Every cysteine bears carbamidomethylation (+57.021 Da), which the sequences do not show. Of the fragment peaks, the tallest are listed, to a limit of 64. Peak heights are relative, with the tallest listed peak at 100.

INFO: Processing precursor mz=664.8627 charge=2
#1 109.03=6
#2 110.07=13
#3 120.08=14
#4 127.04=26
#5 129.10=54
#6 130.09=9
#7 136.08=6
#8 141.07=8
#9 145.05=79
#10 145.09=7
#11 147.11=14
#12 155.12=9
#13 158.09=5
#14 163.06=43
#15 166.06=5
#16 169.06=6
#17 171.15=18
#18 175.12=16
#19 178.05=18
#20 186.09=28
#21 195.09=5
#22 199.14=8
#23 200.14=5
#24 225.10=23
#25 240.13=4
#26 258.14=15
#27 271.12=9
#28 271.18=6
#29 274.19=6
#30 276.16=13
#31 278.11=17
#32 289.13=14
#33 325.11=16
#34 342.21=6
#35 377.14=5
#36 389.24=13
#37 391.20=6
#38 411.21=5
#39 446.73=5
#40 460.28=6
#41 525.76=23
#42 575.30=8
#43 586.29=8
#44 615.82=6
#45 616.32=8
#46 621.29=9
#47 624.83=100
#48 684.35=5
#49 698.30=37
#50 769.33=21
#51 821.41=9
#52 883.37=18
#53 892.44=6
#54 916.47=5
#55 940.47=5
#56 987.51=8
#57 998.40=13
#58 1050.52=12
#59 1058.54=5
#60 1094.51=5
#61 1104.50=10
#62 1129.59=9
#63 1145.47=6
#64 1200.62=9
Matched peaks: {"147.11": "y(1) +K", "276.16": "y(2) +E", "389.24": "y(3) +L", "460.28": "y(4) +A", "916.47": "y(8)", "987.51": "y(9) +A", "1058.54": "y(10) +A", "1129.59": "y(11) +A", "1200.62": "y(12) +A", "200.14": "b(2) +KA", "271.18": "b(3) +A", "342.21": "b(4) +A", "940.47": "b(10)", "129.10": "y(1)-H2O", "130.09": "y(1)-NH3", "258.14": "y(2)-H2O", "391.20": "b(8)-NH3^2"}
Best candidate: KAAAAEQQAALEK
Reliability: 0.90
Modifications: none | Observed mass: 1327.711 Da | Residues the ladder does not order: E6-A9

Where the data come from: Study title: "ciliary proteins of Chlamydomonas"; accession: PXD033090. Species sampled: Chlamydomonas reinhardtii. Cilia isolated by pH shock deciliation and sucrose gradient; RIPA lysis, acetone precipitation, reduction/alkylation, trypsin digestion in SDC; nano-LC C18 (EASY-nLC1200) on Q Exactive HF-X, DDA top 20 HCD; label-free quantification. Conditions of this sample: strain: 21gr (CC-1690, mt+); genotype: wild type; material: cilia. Protease for the digest: trypsin. Fragmentation used: HCD.